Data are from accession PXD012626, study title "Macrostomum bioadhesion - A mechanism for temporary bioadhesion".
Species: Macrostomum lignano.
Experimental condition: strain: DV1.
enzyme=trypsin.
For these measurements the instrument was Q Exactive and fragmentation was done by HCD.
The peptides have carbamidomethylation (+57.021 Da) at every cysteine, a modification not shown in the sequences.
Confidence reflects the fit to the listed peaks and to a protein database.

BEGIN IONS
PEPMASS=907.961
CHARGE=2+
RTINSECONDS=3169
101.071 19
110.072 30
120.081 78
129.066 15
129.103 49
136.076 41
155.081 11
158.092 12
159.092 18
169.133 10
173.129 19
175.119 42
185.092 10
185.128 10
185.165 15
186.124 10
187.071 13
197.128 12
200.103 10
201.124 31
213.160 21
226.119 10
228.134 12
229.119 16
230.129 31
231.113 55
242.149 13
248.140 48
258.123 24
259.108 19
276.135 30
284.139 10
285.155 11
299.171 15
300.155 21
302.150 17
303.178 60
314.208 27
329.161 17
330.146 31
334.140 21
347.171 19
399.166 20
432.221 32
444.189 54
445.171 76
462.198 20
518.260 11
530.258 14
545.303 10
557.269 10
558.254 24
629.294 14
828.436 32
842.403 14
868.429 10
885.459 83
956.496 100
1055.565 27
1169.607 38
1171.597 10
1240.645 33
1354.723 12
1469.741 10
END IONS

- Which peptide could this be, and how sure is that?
  QFADLANVAGPWIEQR (confidence 0.99)

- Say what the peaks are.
  101.071 (a(1)) | 120.081 (immonium F) | 129.066 (internal AG) | 155.081 (internal GP) | 158.092 (y(1)-NH3) | 159.092 (immonium W) | 175.119 (y(1)) | 185.128 (internal LA) | 187.071 (internal AD) | 201.124 (internal DL-CO) | 226.119 (internal AGP) | 228.134 (internal VAG) | 229.119 (internal DL) | 248.140 (a(2)) | 258.123 (b(2)-H2O) | 259.108 (b(2)-NH3) | 276.135 (b(2)) | 284.139 (internal PW) | 285.155 (internal ANV) | 299.171 (internal LAN) | 300.155 (internal ADL) | 303.178 (y(2)) | 329.161 (b(3)-H2O) | 330.146 (b(3)-NH3) | 334.140 (internal FAD) | 347.171 (b(3)) | 432.221 (y(3)) | 444.189 (b(4)-H2O) | 445.171 (b(4)-NH3) | 462.198 (b(4)) | 545.303 (y(4)) | 557.269 (b(5)-H2O) | 558.254 (b(5)-NH3) | 629.294 (b(6)-NH3) | 828.436 (y(6)) | 842.403 (b(8)-NH3) | 868.429 (y(7)-NH3) | 885.459 (y(7)) | 956.496 (y(8)) | 1055.565 (y(9)) | 1169.607 (y(10)) | 1240.645 (y(11))

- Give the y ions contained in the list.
  y1, y2, y3, y4, y6, y7, y8, y9, y10 and y11.